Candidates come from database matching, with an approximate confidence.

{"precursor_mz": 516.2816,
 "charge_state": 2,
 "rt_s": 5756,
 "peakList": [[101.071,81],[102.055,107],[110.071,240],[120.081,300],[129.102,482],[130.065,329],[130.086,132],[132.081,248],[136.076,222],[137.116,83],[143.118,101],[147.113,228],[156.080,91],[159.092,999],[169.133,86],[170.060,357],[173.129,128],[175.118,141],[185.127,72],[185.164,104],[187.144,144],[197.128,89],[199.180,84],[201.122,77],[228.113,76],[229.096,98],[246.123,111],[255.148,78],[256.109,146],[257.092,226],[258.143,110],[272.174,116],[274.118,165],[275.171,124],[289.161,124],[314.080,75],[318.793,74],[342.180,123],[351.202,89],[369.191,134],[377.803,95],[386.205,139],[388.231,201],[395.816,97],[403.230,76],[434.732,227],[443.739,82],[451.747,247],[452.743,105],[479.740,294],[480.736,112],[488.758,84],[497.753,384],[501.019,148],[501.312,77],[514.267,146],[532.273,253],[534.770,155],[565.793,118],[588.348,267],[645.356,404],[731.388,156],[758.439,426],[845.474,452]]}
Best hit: WSLLQ(+0.98)QQK
Chance of being right: 98%
Runners-up: none found
Elemental formula: C47H74N12O14
Error: +3.8 ppm
Matched intensity: 39%
Source protein: Keratin, type II cytoskeletal 8 (KRT8, P05787)
Taxon: Homo sapiens
Precursor neutral mass: 1030.549 Da
Stretches of unproven order: none
What each peak is: 159.092 (Imm-W); 129.102 (y1-18); 845.474 (y7); 758.439 (y6); 645.356 (y5); 532.273 (y4); 147.113 (y1); 274.118 (b2); 256.109 (b2-18); 386.205 (y3-17); 369.191 (b3-18); 130.086 (y1-17); 275.171 (y2); 246.123 (a2); 258.143 (y2-17); 101.071 (Imm-Q); 403.230 (y3)

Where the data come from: Taxon: Homo sapiens. Enzyme used for proteolysis: trypsin. Acquired with HCD fragmentation.